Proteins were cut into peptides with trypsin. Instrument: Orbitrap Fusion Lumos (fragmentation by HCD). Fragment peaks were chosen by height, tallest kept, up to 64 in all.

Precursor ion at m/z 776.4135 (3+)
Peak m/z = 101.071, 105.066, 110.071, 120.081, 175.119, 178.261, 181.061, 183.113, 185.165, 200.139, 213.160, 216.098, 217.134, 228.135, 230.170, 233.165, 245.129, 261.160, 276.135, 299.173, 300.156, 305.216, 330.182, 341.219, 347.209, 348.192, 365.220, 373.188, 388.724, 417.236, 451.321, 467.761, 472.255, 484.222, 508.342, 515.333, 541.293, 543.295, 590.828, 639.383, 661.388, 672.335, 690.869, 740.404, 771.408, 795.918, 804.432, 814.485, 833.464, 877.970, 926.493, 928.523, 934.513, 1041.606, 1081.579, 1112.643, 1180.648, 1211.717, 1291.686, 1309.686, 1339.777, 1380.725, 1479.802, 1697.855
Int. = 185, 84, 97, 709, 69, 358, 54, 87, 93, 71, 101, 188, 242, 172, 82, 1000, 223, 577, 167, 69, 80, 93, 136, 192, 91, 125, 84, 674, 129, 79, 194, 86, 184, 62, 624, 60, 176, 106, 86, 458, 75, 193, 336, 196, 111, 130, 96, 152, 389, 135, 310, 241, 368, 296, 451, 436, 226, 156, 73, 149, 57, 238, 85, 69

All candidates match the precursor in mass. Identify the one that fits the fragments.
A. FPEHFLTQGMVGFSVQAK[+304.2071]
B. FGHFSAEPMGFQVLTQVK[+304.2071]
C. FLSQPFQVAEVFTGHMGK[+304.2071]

Answer: C (FLSQPFQVAEVFTGHMGK[+304.2071]). Matched b and y ions per candidate: 2 for A, 1 for B and 22 for C.

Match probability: 0.99
Fragment matches: 233.165 = a2; 120.081 = imm. F; 373.188 = internal QPF; 508.342 = y2; 261.160 = b2; 639.383 = y3; 1081.579 = y7; 833.464 = y5; 934.513 = y6; 690.869 = y10(2+); 926.493 = y14(2+); 217.134 = internal PF-28; 1380.725 = y10; 1180.648 = y8; 245.129 = internal PF; 740.404 = y11(2+); 451.321 = y1; 672.335 = internal PFQVAE; 216.098 = internal SQ; 101.071 = imm. Q; 472.255 = internal PFQV; 541.293 = y7(2+); 228.135 = internal QV; 276.135 = internal FQ; 1309.686 = y9; 330.182 = b3-18; 877.970 = y13(2+); 795.918 = y12-17(2+); 388.724 = y4(2+); 348.192 = b3; 543.295 = internal PFQVA; 110.071 = imm. H; 804.432 = y12(2+); 305.216 = tag ion; 467.761 = y6(2+); 590.828 = y8(2+); 1479.802 = y11; 300.156 = internal VAE; 417.236 = y5(2+); 1291.686 = y9-18; 200.139 = internal QV-28; 299.173 = internal QVA